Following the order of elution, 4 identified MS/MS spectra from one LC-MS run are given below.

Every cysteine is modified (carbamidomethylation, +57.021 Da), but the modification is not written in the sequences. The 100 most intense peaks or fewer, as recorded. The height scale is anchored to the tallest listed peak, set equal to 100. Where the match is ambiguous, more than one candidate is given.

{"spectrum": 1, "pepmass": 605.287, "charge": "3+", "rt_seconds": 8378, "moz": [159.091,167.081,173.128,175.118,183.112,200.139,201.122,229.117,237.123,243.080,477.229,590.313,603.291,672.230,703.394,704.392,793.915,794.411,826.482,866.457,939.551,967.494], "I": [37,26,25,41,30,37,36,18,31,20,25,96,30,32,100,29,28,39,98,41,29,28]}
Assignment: QMEGGWASTYLIDQSK, probability 0.90
Elemental formula: C79H120N20O27S; Intensity explained: 53%; Stretches of unproven order: Q1-S8, D13-K16
Fragment ions: y6 (703.394), y5 (590.313), y7 (866.457), imm. W (159.091), int(ID-28) (201.122), b6-17 (672.230), y6 M+1 (704.392), y8 (967.494), y4 (477.229), b2-17 (243.080), int(ID) (229.117)

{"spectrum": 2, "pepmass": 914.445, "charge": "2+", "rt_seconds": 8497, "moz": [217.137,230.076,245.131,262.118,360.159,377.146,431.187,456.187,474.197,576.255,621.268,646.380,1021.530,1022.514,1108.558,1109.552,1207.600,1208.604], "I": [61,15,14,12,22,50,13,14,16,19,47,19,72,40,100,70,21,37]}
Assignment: MLDNFVSPYDATVVEK, probability 0.90
Elemental formula: C82H126N18O27S; Intensity explained: 83%; Stretches of unproven order: M1-L2, P8-D10, A11-K16
Fragment ions: y10 (1108.558), y9 (1021.530), y10 M+1 (1109.552), a2 (217.137), int(DNF) (377.146), b5 (621.268), b3 (360.159), y11 (1207.600), y6 (646.380), b4 (474.197), int(DN) (230.076), b2 (245.131), b4-18 (456.187), int(NF) (262.118)

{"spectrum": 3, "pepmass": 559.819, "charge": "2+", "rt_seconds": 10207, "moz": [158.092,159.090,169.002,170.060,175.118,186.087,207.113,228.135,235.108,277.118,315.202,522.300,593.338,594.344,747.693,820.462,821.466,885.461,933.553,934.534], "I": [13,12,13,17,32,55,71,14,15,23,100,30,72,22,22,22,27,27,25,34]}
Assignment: GQLNLASLFR, probability 0.99
Elemental formula: C50H83N15O14; Intensity explained: 42%; Stretches of unproven order: G1-Q2, N4-L5, S7-F9
Fragment ions: y5 (593.338), b2 (186.087), y1 (175.118), y4 (522.300), y8 (933.553), y5 M+1 (594.344), y7 (820.462), a2 (158.092)

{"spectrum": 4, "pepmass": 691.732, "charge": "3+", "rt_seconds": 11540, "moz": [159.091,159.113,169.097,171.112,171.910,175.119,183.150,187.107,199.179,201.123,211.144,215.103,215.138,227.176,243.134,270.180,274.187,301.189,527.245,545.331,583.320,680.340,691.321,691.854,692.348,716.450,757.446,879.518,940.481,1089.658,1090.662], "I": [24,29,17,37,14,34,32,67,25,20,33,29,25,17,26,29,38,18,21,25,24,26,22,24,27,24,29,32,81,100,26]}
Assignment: VAVISNETVAPLYLETLLK, probability 0.90
Elemental formula: C96H161N21O29; Intensity explained: 28%; Stretches of unproven order: V1-A2, I4-A10, P11-L12, L14-K19
Fragment ions: y9 (1089.658), b2 (171.112), y7 (879.518), b3 (270.180), y9 M+1 (1090.662), y9^2 (545.331), y6 (716.450)

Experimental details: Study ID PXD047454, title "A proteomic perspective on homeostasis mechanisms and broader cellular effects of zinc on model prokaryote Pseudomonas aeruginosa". The sample comes from Pseudomonas aeruginosa PAO1. Peptides were produced with trypsin as the protease. Recorded on Q Exactive.